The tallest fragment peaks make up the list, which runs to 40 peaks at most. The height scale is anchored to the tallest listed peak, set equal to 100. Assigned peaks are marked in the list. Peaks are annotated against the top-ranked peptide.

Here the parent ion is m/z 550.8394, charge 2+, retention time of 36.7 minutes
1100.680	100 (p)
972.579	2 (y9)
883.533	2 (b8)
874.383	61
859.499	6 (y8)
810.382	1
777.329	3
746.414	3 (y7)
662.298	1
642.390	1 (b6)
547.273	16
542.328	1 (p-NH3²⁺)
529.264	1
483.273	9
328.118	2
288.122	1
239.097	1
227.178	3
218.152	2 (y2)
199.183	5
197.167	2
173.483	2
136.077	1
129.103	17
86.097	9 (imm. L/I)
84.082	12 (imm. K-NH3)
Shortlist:
1. KIISAELQKA - strong, 90%
PTMs: none
Molecular formula: C49H89N13O15
Explained intensity: 52%
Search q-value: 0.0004
Protein match: Lysine-specific demethylase 5A (KDM5A, P29375)
Species: Homo sapiens
Order taken from the database: S4-E6, L7-Q8, K9-A10
Looks chimeric with: ILPDDPRQM[Oxidation] [z=2] - 227.178 b2, 547.273 y4, 662.298 y5, 777.329 y6, 874.383 y7

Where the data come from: The sample was taken from Homo sapiens. Conditions of this sample: run type: fraction series; strain: SK-N-MC expressing HLA-A*02:01; material: cells; health: Ewing sarcoma; treatment: untreated; extract: HLA class I peptides (bb7.2 immunoprecipitation); fraction: 5. Enzyme: none (no digestion step). The instrument used was Orbitrap Fusion.